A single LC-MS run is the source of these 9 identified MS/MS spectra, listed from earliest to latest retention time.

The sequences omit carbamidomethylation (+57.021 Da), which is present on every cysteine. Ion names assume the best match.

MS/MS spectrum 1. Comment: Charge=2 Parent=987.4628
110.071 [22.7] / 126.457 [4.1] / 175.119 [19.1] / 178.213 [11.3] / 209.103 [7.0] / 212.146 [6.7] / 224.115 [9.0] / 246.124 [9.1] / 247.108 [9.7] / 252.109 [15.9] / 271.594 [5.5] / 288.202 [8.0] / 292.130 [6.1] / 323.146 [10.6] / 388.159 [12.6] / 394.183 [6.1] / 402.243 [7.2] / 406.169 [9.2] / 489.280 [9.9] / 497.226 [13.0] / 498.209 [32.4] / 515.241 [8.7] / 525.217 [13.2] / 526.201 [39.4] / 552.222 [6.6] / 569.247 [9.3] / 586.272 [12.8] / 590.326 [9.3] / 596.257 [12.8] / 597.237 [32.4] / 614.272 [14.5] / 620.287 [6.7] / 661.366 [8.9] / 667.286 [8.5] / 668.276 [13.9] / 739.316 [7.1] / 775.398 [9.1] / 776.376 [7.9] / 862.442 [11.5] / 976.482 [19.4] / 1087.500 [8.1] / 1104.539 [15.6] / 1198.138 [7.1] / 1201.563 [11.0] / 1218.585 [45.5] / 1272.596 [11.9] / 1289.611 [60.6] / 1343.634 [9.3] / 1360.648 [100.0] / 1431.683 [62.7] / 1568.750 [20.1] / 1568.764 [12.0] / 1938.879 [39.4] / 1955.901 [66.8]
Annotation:
- y1 +R, 175.12
- y2 +I, 288.20
- y3 +N, 402.24
- y4 +S, 489.28
- y5 +T, 590.33
- y6 +A, 661.37
- y7 +N, 775.40
- y8 +S, 862.44
- y9 +N, 976.48
- y10 +Q, 1104.54
- y11 +N, 1218.59
- y12 +A, 1289.61
- y13 +A, 1360.65
- y14 +A, 1431.68
- y15 +H, 1568.75
- b2 +QY, 292.13
- b3 +N, 406.17
- b5 +HA, 614.27
- y10-17, 1087.50
- y11-17, 1201.56
- y12-17, 1272.60
- y13-17, 1343.63
- y15-17(2+), 776.38
- b3-18, 388.16
- b4-18, 525.22
- b4-17, 526.20
- b5-18, 596.26
- b5-17, 597.24
- b6-18, 667.29
- b6-17, 668.28
- b7-17, 739.32
- a5, 586.27
- internal HA, 209.10
- internal NH-28, 224.12
- internal NH, 252.11
- internal NHA, 323.15
- internal NHAA, 394.18
- imm. H, 110.07
Ranked matches:
1. QYNHAAANQNSNATSNIR, 0.99
Monoisotopic mass: 1972.9100 Da
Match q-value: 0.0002
Residues whose order the peaks leave open: Q1-Y2

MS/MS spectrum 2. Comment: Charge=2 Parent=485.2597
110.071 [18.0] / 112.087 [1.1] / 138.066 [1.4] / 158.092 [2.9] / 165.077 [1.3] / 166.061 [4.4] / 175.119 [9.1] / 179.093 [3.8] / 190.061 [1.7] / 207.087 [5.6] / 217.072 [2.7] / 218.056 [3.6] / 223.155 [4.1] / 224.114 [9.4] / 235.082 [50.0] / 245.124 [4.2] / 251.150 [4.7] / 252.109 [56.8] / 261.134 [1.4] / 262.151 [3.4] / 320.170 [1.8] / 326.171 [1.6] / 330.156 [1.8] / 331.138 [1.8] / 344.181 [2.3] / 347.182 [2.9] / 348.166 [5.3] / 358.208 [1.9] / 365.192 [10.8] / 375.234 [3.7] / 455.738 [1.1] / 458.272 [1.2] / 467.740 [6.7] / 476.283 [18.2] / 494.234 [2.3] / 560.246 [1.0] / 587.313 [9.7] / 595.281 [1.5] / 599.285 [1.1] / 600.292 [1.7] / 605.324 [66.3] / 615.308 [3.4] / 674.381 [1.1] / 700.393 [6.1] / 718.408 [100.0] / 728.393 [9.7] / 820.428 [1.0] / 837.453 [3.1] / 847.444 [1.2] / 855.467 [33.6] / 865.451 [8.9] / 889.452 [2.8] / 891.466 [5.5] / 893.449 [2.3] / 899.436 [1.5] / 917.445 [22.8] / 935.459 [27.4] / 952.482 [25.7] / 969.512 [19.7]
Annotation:
- y1 +R, 175.12
- y2 +S, 262.15
- y3 +L, 375.23
- y4 +T, 476.28
- y5 +E, 605.32
- y6 +L, 718.41
- y7 +H, 855.47
- b2 +NH, 252.11
- b3 +L, 365.19
- b4 +E, 494.23
- b5 +T, 595.28
- y1-17, 158.09
- y2-17, 245.12
- y3-17, 358.21
- y4-18, 458.27
- y5-18, 587.31
- y6-18, 700.39
- y7-18, 837.45
- b2-17, 235.08
- b3-18, 347.18
- b3-17, 348.17
- a2, 224.11
- p, 969.51
- internal HL-28, 223.16
- internal HL, 251.15
- internal LET-18, 326.17
- internal LET, 344.18
- imm. H, 110.07
- imm. R-17, 112.09
Ranked matches:
1. NHLETLSR, 0.99
Monoisotopic mass: 968.5039 Da
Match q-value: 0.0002
Residues whose order the peaks leave open: none

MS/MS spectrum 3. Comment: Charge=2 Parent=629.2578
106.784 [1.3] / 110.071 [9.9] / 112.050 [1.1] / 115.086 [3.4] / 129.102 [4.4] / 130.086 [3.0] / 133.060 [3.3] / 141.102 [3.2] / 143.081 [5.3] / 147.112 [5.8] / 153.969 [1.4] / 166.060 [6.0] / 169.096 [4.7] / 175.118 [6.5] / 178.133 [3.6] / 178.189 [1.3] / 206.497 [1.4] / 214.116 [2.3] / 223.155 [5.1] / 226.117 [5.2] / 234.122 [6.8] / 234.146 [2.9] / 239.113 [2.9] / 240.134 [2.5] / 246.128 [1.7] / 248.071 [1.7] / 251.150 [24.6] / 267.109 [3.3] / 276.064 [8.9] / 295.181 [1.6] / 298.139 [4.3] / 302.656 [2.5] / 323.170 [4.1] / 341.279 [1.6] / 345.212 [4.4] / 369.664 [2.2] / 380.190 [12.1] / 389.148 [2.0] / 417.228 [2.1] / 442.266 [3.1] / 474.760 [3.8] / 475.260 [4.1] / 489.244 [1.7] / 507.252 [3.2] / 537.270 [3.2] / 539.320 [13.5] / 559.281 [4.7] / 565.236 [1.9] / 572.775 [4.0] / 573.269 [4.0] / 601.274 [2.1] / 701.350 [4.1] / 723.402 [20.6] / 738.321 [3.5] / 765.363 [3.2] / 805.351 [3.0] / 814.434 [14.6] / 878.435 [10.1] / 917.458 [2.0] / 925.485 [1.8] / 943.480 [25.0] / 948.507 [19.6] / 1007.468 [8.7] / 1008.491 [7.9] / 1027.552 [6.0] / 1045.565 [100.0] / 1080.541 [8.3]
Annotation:
- y1 +K, 147.11
- y2 +S, 234.15
- y6, 738.32
- y6(2+), 369.66
- b2 +DC, 276.06
- b3 +I, 389.15
- y1-18, 129.10
- y1-17, 130.09
- a2, 248.07
- imm. H, 110.07
Ranked matches:
1. DCIMHGYM(+15.99)SK, 0.90
Monoisotopic mass: 1256.4988 Da
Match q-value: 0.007
Residues whose order the peaks leave open: D1-C2, H5-M8

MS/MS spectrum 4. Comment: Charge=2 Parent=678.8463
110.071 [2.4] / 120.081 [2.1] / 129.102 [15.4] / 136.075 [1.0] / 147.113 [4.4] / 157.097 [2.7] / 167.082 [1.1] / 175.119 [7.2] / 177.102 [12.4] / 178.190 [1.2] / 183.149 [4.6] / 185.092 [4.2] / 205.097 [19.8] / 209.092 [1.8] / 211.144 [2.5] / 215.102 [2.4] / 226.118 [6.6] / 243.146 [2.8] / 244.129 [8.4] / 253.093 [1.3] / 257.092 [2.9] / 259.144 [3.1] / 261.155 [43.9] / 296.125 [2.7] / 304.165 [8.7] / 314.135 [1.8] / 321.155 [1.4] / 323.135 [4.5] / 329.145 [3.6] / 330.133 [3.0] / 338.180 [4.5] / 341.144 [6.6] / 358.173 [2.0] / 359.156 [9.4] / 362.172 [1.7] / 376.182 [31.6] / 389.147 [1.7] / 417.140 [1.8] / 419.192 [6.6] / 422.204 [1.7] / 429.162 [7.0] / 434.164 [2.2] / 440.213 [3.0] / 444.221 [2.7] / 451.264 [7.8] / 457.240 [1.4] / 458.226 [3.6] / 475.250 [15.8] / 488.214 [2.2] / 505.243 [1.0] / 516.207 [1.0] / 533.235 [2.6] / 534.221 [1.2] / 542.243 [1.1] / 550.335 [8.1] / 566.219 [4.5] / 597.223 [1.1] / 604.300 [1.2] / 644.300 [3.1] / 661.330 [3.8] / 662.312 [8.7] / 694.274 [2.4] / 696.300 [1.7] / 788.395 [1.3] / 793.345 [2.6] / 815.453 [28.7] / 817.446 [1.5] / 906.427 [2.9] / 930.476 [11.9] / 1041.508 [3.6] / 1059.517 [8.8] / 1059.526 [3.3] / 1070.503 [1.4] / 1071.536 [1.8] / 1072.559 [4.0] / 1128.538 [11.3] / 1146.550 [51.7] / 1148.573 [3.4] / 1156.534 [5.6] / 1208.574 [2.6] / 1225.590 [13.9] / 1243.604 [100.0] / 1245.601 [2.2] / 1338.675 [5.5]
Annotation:
- y1 +R, 175.12
- y2 +Y, 338.18
- y3 +L, 451.26
- y4 +V, 550.34
- y6 +HQ, 815.45
- y7 +D, 930.48
- y8 +E, 1059.52
- y9 +S, 1146.55
- y10 +P, 1243.60
- b2 +IP, 211.14
- b5 +SED, 542.24
- b8 +HQV, 906.43
- y2-17, 321.16
- y8-18, 1041.51
- y9-18, 1128.54
- y10-18, 1225.59
- a2, 183.15
- internal PS-28, 157.10
- internal PS-18, 167.08
- internal PS, 185.09
- internal DH, 253.09
- internal PSE-18, 296.13
- internal PSE, 314.14
- internal PSED, 429.16
- internal PSEDH, 566.22
- internal PSEDHQ, 694.27
- imm. H, 110.07
- imm. Y, 136.08
Ranked matches:
1. IPSEDHQVLYR, 0.99
Monoisotopic mass: 1355.6834 Da
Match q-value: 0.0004
Residues whose order the peaks leave open: H6-Q7

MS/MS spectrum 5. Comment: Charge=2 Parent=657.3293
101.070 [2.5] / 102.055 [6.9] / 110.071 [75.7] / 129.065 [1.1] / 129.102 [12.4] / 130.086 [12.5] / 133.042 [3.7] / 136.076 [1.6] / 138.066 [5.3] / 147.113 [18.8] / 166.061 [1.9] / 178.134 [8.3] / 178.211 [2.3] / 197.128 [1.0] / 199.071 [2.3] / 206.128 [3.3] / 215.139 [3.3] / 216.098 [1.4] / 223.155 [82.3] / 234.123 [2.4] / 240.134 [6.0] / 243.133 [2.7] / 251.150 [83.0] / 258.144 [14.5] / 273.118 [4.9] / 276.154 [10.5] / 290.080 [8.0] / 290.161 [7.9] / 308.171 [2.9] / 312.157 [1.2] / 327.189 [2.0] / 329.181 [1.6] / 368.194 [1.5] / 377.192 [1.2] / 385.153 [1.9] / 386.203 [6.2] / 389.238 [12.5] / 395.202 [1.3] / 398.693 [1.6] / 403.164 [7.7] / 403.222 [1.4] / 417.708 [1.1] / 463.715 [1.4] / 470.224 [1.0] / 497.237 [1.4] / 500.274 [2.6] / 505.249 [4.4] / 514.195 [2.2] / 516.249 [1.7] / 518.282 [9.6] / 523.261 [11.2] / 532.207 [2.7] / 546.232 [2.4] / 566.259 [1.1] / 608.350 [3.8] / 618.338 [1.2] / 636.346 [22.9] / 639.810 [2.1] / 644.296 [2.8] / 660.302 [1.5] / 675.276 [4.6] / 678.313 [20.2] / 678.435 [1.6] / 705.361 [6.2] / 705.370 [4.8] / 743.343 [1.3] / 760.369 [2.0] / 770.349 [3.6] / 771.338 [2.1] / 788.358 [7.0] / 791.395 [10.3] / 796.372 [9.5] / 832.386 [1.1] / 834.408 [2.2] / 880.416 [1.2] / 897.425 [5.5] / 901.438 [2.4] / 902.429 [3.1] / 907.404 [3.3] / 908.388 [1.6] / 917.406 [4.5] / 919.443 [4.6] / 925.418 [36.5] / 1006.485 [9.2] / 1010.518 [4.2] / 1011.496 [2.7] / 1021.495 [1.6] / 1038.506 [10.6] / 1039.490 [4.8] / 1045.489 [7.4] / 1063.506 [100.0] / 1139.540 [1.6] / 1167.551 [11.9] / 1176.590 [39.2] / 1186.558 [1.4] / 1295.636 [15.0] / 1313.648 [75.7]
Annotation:
- y1 +K, 147.11
- y2 +E, 276.15
- y3 +L, 389.24
- y4 +E, 518.28
- y5 +C, 678.31
- y6 +L, 791.40
- y8 +SQ, 1006.49
- y9 +G, 1063.51
- y10 +L, 1176.59
- b2 +HL, 251.15
- b3 +G, 308.17
- b4 +S, 395.20
- b5 +Q, 523.26
- b6 +L, 636.35
- b7 +C, 796.37
- b7(2+), 398.69
- b8 +E, 925.42
- b9 +L, 1038.51
- b10 +E, 1167.55
- y1-18, 129.10
- y1-17, 130.09
- y2-18, 258.14
- y4-18, 500.27
- y5-18, 660.30
- y7-18, 901.44
- y7-17, 902.43
- y9-18, 1045.49
- b3-18, 290.16
- b4-18, 377.19
- b5-18, 505.25
- b6-18, 618.34
- b8-18, 907.40
- b8-17, 908.39
- a2, 223.16
- a6, 608.35
- a8, 897.43
- p, 1313.65
- internal EL-28, 215.14
- internal SQ, 216.10
- internal EL, 243.13
- internal GSQ, 273.12
- internal CE, 290.08
- internal SQL, 329.18
- internal LCE-18, 385.15
- internal LGSQ, 386.20
- internal LCE, 403.16
- internal LCEL, 516.25
- internal CELE, 532.21
- imm. Q, 101.07
- imm. E, 102.06
- imm. H, 110.07
- imm. C(cam), 133.04
Ranked matches:
1. HLGSQLCELEK, 0.99
Monoisotopic mass: 1312.6445 Da
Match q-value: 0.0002
Residues whose order the peaks leave open: none

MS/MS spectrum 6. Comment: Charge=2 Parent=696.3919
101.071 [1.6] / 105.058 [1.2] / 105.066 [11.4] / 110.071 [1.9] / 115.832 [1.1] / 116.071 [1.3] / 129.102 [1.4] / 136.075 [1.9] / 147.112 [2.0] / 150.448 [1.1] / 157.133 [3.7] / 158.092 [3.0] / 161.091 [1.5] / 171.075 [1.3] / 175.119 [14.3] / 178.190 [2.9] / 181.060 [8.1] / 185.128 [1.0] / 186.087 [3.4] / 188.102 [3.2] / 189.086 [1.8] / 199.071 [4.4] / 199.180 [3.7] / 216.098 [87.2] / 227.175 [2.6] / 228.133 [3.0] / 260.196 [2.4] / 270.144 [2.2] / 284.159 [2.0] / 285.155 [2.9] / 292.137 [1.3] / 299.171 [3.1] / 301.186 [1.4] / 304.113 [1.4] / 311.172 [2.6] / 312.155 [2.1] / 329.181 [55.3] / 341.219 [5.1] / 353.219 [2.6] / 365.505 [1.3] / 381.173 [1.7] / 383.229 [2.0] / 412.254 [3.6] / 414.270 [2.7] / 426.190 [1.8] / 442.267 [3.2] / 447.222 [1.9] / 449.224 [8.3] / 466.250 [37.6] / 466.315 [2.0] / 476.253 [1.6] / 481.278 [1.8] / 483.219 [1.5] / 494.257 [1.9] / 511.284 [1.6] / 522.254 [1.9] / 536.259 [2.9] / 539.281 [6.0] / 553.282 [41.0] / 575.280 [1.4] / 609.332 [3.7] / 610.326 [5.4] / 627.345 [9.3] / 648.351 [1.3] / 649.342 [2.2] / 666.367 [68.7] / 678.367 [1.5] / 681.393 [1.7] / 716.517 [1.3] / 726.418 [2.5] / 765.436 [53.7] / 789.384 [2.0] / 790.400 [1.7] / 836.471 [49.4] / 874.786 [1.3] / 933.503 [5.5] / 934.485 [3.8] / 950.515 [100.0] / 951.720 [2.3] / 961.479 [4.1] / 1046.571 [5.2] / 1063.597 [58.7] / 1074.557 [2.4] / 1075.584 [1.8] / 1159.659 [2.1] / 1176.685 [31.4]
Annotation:
- y1 +R, 175.12
- y4 +PGH, 466.25
- y5 +S, 553.28
- y6 +L, 666.37
- y7 +V, 765.44
- y8 +A, 836.47
- y9 +N, 950.52
- y10 +L, 1063.60
- y11 +L, 1176.69
- b2 +SQ, 216.10
- b3 +L, 329.18
- b4 +L, 442.27
- b6 +NA, 627.35
- b7 +V, 726.42
- b12(2+), 609.33
- y1-17, 158.09
- y4-17, 449.22
- y5-17, 536.26
- y6-18, 648.35
- y6-17, 649.34
- y10-17, 1046.57
- y11-17, 1159.66
- b2-17, 199.07
- b3-18, 311.17
- b3-17, 312.16
- b5-17, 539.28
- b6-17, 610.33
- a2, 188.10
- a3, 301.19
- a4, 414.27
- internal NA, 186.09
- internal LL-28, 199.18
- internal LL, 227.18
- internal LN, 228.13
- internal NAV, 285.16
- internal LNA, 299.17
- internal LLN, 341.22
- internal LLNA, 412.25
- imm. Q, 101.07
- imm. H, 110.07
Ranked matches:
1. SQLLNAVLSPGHR, 0.99
Monoisotopic mass: 1390.7681 Da
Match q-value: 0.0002
Residues whose order the peaks leave open: S1-Q2, P10-H12

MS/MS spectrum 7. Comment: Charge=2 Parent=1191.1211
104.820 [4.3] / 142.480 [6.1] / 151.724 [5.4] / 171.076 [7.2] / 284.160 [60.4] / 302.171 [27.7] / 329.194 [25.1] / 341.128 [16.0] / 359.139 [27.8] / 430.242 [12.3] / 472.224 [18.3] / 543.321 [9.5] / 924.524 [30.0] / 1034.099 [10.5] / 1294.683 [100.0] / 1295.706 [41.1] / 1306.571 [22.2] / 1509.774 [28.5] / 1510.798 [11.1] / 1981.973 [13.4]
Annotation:
- y4, 430.24
- y5 +I, 543.32
- y9, 924.52
- y12 +PCL, 1294.68
- y14 +SQ, 1509.77
- b3 +STL, 302.17
- b2-18, 171.08
- b3-18, 284.16
- internal PTC-18, 341.13
- internal PTC, 359.14
- internal PTCI, 472.22
Ranked matches:
1. STLVPTCISQPCLPVANIGPTR, 0.90
Monoisotopic mass: 2380.2243 Da
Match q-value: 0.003
Residues whose order the peaks leave open: S1-L3, V4-I8, S9-Q10, P11-L13, P14-N17, G19-R22

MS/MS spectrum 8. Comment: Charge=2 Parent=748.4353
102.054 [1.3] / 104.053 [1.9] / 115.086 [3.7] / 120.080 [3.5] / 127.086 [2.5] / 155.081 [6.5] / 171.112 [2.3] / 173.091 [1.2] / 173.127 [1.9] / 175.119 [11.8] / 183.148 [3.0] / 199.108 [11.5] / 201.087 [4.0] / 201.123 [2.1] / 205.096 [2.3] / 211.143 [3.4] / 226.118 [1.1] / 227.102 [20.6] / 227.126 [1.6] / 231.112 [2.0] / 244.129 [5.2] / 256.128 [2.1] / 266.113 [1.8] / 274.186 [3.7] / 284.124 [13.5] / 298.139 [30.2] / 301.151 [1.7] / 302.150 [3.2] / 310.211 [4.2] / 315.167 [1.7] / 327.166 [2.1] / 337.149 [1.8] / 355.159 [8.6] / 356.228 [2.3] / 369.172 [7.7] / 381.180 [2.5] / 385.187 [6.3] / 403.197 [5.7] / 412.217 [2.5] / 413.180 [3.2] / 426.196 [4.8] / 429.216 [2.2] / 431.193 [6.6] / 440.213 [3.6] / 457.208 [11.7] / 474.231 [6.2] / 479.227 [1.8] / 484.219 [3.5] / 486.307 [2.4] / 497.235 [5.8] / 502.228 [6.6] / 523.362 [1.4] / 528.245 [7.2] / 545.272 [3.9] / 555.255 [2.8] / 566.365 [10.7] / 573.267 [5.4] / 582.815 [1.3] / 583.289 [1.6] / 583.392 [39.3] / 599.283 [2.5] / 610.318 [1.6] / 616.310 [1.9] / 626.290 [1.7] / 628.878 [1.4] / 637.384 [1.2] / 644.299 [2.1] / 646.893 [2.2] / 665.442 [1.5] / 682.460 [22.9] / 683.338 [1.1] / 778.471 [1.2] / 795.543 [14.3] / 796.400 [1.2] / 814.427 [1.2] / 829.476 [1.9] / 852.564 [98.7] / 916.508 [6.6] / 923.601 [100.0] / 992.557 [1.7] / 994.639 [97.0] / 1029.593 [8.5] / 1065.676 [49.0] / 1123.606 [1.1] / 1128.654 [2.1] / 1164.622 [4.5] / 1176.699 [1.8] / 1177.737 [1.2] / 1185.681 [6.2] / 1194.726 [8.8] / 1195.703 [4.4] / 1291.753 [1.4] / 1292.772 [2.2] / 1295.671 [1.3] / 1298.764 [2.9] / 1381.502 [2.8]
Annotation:
- y1 +R, 175.12
- y2 +V, 274.19
- y5 +PLV, 583.39
- y6 +V, 682.46
- y7 +L, 795.54
- y8 +G, 852.56
- y9 +A, 923.60
- y10 +A, 994.64
- y11 +A, 1065.68
- y12 +E, 1194.73
- b2 +FG, 205.10
- b3 +P, 302.15
- b4 +E, 431.19
- b5 +A, 502.23
- b6 +A, 573.27
- b7 +A, 644.30
- b12, 1123.61
- y3-17, 356.23
- y5-17, 566.37
- y12-18, 1176.70
- y13-18(2+), 637.38
- b4-18, 413.18
- b5-18, 484.22
- b6-18, 555.26
- b7-18, 626.29
- b9-18, 796.40
- a4, 403.20
- a5, 474.23
- a6, 545.27
- a7, 616.31
- internal GP-28, 127.09
- internal GP, 155.08
- internal GL, 171.11
- internal EA-28, 173.09
- internal PL-28, 183.15
- internal PE-28, 199.11
- internal EA, 201.09
- internal PL, 211.14
- internal PE, 227.10
- internal GPE-18, 266.11
- internal GPE, 284.12
- internal PEA, 298.14
- internal LVP, 310.21
- internal GPEA, 355.16
- internal PEAAA, 440.21
- internal PEAAAG, 497.24
- imm. E, 102.05
- imm. F, 120.08
Ranked matches:
1. FGPEAAAGLVPLVVR, 0.99
Monoisotopic mass: 1494.8558 Da
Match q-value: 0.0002
Residues whose order the peaks leave open: F1-G2, P11-L12

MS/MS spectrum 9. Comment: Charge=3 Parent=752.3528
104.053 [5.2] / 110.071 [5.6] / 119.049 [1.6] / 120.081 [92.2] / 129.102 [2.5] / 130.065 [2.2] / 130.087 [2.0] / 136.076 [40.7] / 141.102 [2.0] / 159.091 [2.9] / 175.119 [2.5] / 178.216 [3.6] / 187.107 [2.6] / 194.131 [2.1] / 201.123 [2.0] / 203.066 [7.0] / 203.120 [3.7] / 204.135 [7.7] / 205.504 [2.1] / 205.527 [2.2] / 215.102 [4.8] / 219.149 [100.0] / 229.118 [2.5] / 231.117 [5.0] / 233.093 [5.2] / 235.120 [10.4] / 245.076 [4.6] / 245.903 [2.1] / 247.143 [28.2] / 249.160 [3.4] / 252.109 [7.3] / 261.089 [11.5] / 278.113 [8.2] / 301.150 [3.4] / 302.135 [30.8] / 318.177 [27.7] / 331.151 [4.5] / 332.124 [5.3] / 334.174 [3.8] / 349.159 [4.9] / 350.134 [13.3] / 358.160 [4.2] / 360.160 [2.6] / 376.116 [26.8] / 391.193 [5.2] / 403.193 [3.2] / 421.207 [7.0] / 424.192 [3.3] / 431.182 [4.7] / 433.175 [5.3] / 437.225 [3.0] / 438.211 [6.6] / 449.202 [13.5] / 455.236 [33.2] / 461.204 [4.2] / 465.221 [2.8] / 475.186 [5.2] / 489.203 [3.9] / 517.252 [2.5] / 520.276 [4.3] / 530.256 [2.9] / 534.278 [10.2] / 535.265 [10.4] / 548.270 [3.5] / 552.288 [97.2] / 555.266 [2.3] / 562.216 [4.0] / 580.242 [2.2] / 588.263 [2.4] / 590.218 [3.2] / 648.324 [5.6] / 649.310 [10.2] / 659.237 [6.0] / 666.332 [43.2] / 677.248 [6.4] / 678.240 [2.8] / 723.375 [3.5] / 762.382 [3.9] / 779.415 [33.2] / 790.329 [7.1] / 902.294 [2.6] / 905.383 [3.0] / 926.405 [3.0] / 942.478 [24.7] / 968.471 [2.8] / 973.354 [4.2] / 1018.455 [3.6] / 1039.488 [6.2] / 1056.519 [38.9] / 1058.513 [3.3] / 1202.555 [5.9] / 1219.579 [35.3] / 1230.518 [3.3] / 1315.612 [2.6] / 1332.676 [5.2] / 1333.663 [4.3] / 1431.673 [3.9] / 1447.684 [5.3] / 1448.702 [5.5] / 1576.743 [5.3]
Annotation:
- y2 +GK, 204.14
- y3 +N, 318.18
- y4 +H, 455.24
- y5 +P, 552.29
- y6 +N, 666.33
- y7 +I, 779.42
- y8 +Y, 942.48
- y9 +N, 1056.52
- y10 +Y, 1219.58
- y11 +L, 1332.68
- y12 +D, 1447.68
- y13 +E, 1576.74
- b2 +VF, 247.14
- b3 +S, 334.17
- b4 +D, 449.20
- b5 +V, 548.27
- y1-18, 129.10
- y1-17, 130.09
- y2-17, 187.11
- y3-17, 301.15
- y4-18, 437.23
- y4-17, 438.21
- y5-17, 535.27
- y6-17, 649.31
- y7-17, 762.38
- y9-17, 1039.49
- y10-17, 1202.56
- b5-18, 530.26
- b9-18, 1018.46
- a2, 219.15
- a4, 421.21
- a5, 520.28
- internal DL-28, 201.12
- internal SD, 203.07
- internal VM-28, 203.12
- internal DV, 215.10
- internal DL, 229.12
- internal VM, 231.12
- internal ME-28, 233.09
- internal PH, 235.12
- internal ED, 245.08
- internal HN, 252.11
- internal ME, 261.09
- internal YN, 278.11
- internal SDV, 302.14
- internal FSD-18, 332.12
- internal NPH, 349.16
- internal FSD, 350.13
- internal EDL, 358.16
- internal VME, 360.16
- internal MED, 376.12
- internal SDVM, 433.18
- internal DVME, 475.19
- internal MEDL, 489.20
- imm. M, 104.05
- imm. H, 110.07
- imm. F, 120.08
- imm. Y, 136.08
Ranked matches:
1. VFSDVMEDLYNYINPHNGK, 0.99
Monoisotopic mass: 2254.0365 Da
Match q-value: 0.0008
Residues whose order the peaks leave open: V1-F2, G18-K19

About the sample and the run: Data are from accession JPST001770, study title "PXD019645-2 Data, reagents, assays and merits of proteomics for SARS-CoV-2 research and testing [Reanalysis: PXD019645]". Protease: trypsin. Spectra were acquired on Orbitrap Fusion Lumos.